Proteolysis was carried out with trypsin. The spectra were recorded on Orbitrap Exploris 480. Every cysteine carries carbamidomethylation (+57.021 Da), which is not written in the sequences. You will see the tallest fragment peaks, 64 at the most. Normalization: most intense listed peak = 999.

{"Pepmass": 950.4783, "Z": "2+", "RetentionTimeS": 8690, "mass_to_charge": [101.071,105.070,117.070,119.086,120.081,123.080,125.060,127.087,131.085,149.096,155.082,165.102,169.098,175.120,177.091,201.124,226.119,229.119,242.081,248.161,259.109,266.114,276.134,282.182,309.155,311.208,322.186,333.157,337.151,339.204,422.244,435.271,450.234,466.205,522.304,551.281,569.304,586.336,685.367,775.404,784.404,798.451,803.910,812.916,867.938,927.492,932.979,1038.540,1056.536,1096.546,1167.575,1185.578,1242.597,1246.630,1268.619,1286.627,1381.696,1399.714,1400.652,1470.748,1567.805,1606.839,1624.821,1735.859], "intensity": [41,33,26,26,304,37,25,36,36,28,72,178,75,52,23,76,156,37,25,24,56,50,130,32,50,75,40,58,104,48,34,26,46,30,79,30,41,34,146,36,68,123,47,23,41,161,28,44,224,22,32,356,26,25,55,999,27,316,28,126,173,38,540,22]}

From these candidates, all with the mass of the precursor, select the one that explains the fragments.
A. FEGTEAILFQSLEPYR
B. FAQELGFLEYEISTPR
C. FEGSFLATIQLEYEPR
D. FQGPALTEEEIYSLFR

The answer is D, FQGPALTEEEIYSLFR. For the b and y ions, the match counts are 1 for A, 1 for B, 1 for C and 18 for D.

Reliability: secure, 99%
Labelled peaks:
101.071,imm(Q)
120.081,imm(F)
127.087,internal-GP-CO
155.082,internal-GP
169.098,internal-PA
175.120,y1
201.124,internal-SL
226.119,internal-GPA
259.109,b2-NH3
276.134,b2
282.182,internal-PAL
322.186,y2
333.157,b3
339.204,internal-GPAL
435.271,y3
522.304,y4
685.367,y5
775.404,y13-H2O^2+
784.404,y13^2+
798.451,y6
803.910,y14-H2O^2+
812.916,y14^2+
867.938,y15-H2O^2+
927.492,y7
1056.536,y8
1167.575,y9-H2O
1185.578,y9
1268.619,y10-H2O
1286.627,y10
1381.696,y11-H2O
1399.714,y11
1470.748,y12
1567.805,y13
1624.821,y14
1735.859,y15-NH3